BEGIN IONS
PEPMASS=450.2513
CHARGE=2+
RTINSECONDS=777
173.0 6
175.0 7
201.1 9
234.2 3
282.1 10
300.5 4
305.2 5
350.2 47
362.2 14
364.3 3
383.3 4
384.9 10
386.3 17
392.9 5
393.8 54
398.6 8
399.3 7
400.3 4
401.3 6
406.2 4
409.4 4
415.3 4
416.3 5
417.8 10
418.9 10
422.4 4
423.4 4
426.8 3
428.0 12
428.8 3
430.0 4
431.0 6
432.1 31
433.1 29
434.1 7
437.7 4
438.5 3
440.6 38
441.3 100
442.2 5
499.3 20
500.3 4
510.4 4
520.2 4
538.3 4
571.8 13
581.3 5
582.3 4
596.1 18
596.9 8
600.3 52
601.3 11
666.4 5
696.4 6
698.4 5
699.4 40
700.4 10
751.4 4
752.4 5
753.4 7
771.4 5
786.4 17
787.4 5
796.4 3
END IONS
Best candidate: LSVTHGASK
Estimated probability: 0.99
Mods: none | Elemental formula: C38H66N12O13 | Theoretical neutral mass: 898.4872 Da | Precursor error: +0.9 ppm | Matched intensity: 57% | Stretches of unproven order: none
Labelled peaks: b2 at 201.1, y2 at 234.2, b3-H2O at 282.1, y3 at 305.2, y7++ at 350.2, y4 at 362.2, b4-H2O at 383.3, y8-H2O++ at 384.9, y8++ at 393.8, b4 at 401.3, p-H2O++ at 441.3, y5 at 499.3, y5 13C at 500.3, b5-H2O at 520.2, b5 at 538.3, y6 at 600.3, y6 13C at 601.3, b7 at 666.4, y7 at 699.4, y7 13C at 700.4, b8 at 753.4, y8 at 786.4, y8 13C at 787.4

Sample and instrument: The protein sample was treated with trypsin for digestion. Fragment spectra were generated by CID and measured on LTQ Orbitrap Velos. Fragment m/z values are accurate only to about 0.5.